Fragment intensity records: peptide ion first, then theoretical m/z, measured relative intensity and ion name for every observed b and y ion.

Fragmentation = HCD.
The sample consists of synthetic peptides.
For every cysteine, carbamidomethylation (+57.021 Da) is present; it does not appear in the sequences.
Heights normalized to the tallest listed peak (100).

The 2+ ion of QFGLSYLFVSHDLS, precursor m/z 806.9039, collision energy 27
106.050	5	y1
110.071	6	imm(H)
219.134	4	y2
276.134	46	b2
333.156	44	b3
446.240	20	b4
471.220	36	y4
533.272	9	b5
558.252	86	y5
640.327	5	b11++
657.320	48	y6
696.335	7	b6
697.841	19	b12++
754.383	12	b13++
804.389	86	y7
809.419	4	b7
917.473	59	y8
1080.536	50	y9
1167.568	100	y10
1280.652	11	y11
1337.674	71	y12
1484.742	7	y13

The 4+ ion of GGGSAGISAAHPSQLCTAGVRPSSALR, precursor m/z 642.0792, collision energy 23
259.104	6	b4
330.141	12	b5
387.162	3	b6
443.267	34	y8++
482.236	6	b12++
500.246	6	b7
567.302	6	y16+++
636.667	12	y18+++
637.835	47	y12++
660.346	9	y19+++
689.357	66	y20+++
727.052	22	y21+++
746.059	100	y22+++
769.738	44	y23+++
798.748	6	y24+++
817.756	6	y25+++
840.892	16	b19++
850.449	16	y16++
885.526	16	y8

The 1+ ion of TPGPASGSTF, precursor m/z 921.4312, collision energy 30
199.108	19	b2
256.129	16	b3
267.134	10	y2
353.182	11	b4
424.219	23	b5
498.219	14	y5
511.251	14	b6
568.273	9	b7
655.305	23	b8
666.309	65	y7
723.331	60	y8
756.352	18	b9
820.384	100	y9

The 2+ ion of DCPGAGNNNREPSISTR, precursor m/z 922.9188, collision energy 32
175.119	10	y1
276.065	5	b2
276.167	2	y2
363.199	4	y3
430.139	2	b4
501.176	2	b5
530.281	1	y9++
644.324	1	y11++
660.367	18	y6
708.353	1	y13++
785.390	8	y15++
789.410	3	y7
865.405	100	y16++
1056.428	1	b10
1185.470	6	b11
1482.639	1	b14
1670.719	1	b16

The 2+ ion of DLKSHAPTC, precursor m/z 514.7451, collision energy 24
179.048	66	y1
229.118	13	b2
280.096	18	y2
326.674	1	b6++
357.213	3	b3
375.201	3	b7++
377.149	100	y3
400.690	49	y7++
425.725	30	b8++
444.245	5	b4
448.186	33	y4
457.232	90	y8++
581.304	24	b5
585.245	5	y5
652.341	76	b6
672.277	25	y6
749.394	5	b7
800.372	26	y7
850.442	26	b8

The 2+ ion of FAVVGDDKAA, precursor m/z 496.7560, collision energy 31
161.092	2	y2
219.113	100	b2
289.187	8	y3
318.181	41	b3
338.169	3	y7++
387.703	3	y8++
404.214	13	y4
417.250	2	b4
519.241	5	y5
576.262	61	y6
675.331	53	y7
774.399	30	y8
845.436	10	y9

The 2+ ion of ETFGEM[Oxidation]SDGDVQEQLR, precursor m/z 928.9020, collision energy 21
175.119	21	y1
231.098	2	b2
288.203	18	y2
378.166	2	b3
416.262	24	y3
435.187	3	b4
545.304	35	y4
564.230	13	b5
647.291	8	y11++
673.363	50	y5
711.265	11	b6
711.812	8	y12++
740.323	32	y13++
772.431	22	y6
798.297	7	b7
813.857	100	y14++
864.381	6	y15++
887.458	9	y7
913.324	17	b8
944.480	39	y8
1059.506	19	y9
1085.373	7	b10
1146.539	40	y10
1184.441	14	b11
1293.574	30	y11
1312.500	8	b12
1441.542	3	b13
1479.638	10	y13

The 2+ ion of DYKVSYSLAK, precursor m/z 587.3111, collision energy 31
147.113	34	y1
218.150	25	y2
279.098	8	b2
331.234	7	y3
407.193	9	b3
418.266	12	y4
448.266	64	y8++
506.261	24	b4
514.258	2	b9++
529.798	43	y9++
581.329	14	y5
593.293	4	b5
668.361	84	y6
756.356	2	b6
767.430	100	y7
843.388	6	b7
895.525	32	y8
956.472	3	b8
1027.510	2	b9

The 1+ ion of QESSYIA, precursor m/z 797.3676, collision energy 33
203.139	16	y2
258.108	100	b2
345.140	57	b3
432.173	36	b4
595.236	27	b5

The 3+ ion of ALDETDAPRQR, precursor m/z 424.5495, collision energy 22
185.128	8	b2
300.155	1	b3
314.188	6	y5++
422.225	4	y7++
486.746	11	y8++
544.260	100	y9++
600.802	7	y10++

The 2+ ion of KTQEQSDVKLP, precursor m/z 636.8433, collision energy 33
116.071	51	y1
229.155	47	y2
230.150	8	b2
357.250	4	y3
358.208	4	b3
409.188	4	b7++
487.251	8	b4
522.770	4	b9++
579.312	90	b10++
615.310	8	b5
702.342	6	b6
817.369	55	b7
916.437	100	b8
1044.532	33	b9
1157.616	8	b10

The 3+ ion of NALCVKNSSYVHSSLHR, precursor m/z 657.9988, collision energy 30
175.119	35	y1
186.087	59	b2
299.171	53	b3
368.696	71	y6++
418.230	18	y7++
459.202	12	b4
512.294	29	y4
599.326	100	y5
643.815	29	y11++
707.863	53	y12++
736.385	100	y6
757.397	29	y13++
835.453	18	y7
837.412	82	y14++
893.954	35	y15++
1236.604	18	b11
1286.624	18	y11

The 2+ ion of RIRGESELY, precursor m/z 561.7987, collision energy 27
182.081	44	y1
242.161	1	b4++
270.192	2	b2
295.165	17	y2
306.682	38	b5++
350.198	8	b6++
414.720	100	b7++
426.294	7	b3
471.262	87	b8++
483.315	1	b4
511.240	1	y4
612.358	2	b5
828.432	3	b7